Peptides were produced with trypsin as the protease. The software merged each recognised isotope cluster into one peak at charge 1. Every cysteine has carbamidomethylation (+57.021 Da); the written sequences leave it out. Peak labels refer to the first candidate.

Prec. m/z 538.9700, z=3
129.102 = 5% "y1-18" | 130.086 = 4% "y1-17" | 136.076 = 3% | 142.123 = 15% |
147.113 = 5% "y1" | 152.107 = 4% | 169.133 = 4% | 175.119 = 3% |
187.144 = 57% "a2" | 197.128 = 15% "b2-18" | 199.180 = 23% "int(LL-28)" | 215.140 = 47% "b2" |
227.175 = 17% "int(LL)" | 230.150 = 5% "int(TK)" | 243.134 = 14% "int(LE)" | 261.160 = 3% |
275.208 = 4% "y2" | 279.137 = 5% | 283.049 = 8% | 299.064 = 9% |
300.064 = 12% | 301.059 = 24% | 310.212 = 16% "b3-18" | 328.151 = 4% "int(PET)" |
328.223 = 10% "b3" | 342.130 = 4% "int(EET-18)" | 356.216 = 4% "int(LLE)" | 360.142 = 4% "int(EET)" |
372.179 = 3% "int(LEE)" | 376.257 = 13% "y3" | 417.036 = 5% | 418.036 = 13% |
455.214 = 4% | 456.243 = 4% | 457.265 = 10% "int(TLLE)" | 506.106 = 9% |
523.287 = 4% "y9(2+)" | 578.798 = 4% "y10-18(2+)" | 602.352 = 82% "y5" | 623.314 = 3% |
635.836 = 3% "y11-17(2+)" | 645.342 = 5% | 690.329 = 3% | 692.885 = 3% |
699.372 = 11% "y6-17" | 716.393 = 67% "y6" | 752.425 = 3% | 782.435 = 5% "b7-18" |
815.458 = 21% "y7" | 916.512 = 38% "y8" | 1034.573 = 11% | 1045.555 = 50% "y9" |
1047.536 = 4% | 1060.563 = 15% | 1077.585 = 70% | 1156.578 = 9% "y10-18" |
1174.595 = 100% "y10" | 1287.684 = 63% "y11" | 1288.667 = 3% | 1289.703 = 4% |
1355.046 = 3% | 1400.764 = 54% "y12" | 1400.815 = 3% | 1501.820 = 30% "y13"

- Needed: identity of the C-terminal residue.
  Lysine (K)

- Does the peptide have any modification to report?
  No, nothing to report.

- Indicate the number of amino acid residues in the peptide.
  Residue count: 14.

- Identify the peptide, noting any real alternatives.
  LTLLEETVNPETKK, high, 99%